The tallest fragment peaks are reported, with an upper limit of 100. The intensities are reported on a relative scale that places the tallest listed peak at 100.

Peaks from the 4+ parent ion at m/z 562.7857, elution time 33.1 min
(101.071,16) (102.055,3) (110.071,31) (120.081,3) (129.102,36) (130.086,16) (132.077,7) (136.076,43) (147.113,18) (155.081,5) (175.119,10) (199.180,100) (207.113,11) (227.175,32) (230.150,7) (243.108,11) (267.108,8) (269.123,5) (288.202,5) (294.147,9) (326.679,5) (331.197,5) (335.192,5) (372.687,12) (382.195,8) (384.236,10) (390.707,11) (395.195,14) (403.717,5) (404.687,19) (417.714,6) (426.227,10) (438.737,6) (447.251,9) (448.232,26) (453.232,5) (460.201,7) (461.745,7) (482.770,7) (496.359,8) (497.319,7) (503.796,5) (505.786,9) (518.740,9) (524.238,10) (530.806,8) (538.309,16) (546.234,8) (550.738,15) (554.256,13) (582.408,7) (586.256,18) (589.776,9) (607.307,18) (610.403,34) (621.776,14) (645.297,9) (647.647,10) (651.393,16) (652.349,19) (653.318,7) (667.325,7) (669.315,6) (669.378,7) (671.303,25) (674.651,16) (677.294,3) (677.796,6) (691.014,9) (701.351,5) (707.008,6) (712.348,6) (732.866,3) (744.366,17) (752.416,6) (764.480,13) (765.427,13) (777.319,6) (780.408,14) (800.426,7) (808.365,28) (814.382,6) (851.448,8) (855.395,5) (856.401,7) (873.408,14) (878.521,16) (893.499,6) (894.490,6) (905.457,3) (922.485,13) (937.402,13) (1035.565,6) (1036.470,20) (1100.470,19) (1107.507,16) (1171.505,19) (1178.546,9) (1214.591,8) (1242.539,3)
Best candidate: ILLRNPGNQAAYEHFETM(ox)K
Estimated probability: 99%
Formula: C99H154N28O30S
Mass error: +1.4 ppm
Matched intensity: 68%
Cleavages seen: 16 of 18
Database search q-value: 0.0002
Order taken from the database: L3-R4, P6-G7
Assignments:
a2 199.180
imm. Y 136.076
y1-H2O 129.102
b5 610.403
b2 227.175
imm. H 110.071
y6 808.365
y5 671.303
y8-CH4SO 1036.470
y6++ 404.687
y9 1171.505
y8 1100.470
y9++ 586.256
y5-CH4SO 607.307
y1 147.113
y6-CH4SO 744.366
y9-CH4SO 1107.507
y17+++ 674.651
imm. Q 101.071
b8 878.521
y1-NH3 130.086
y8++ 550.738
y10++ 621.776
b14-H2O++ 780.408
y3 395.195
y7-CH4SO 873.408
y7 937.402
b7 764.480
y9-CH4SO++ 554.256
y6-CH4SO++ 372.687
int. NQ 243.108
int. LRN 384.236
y4 524.238
y8-CH4SO++ 518.740
y2 294.147
y10-CH4SO++ 589.776
y10-CH4SO 1178.546
b4 496.359
int. EH 267.108
a5 582.408
int. LLRN 497.319
y7-H2O++ 460.201
y2-CH4SO 230.150
y18+++ 712.348
int. PG 155.081
int. NPG 269.123
y3-CH4SO 331.197
b9++ 503.796
y10 1242.539
y11-NH3++ 677.294
imm. E 102.055
imm. F 120.081

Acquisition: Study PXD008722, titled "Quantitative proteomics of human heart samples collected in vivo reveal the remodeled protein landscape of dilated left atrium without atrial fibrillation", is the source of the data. Material from Homo sapiens was analysed. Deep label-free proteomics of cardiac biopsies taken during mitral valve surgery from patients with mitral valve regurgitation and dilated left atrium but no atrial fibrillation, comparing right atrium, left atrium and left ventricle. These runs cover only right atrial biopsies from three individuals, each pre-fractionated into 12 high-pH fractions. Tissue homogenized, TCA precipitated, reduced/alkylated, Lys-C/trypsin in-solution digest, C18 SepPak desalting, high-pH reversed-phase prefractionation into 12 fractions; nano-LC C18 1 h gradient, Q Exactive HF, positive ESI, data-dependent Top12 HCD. Recorded for this sample: material: right atrium biopsy; clinical group: mitral valve regurgitation; fraction: 1. Proteolytic enzyme: trypsin. Fragmentation used: HCD.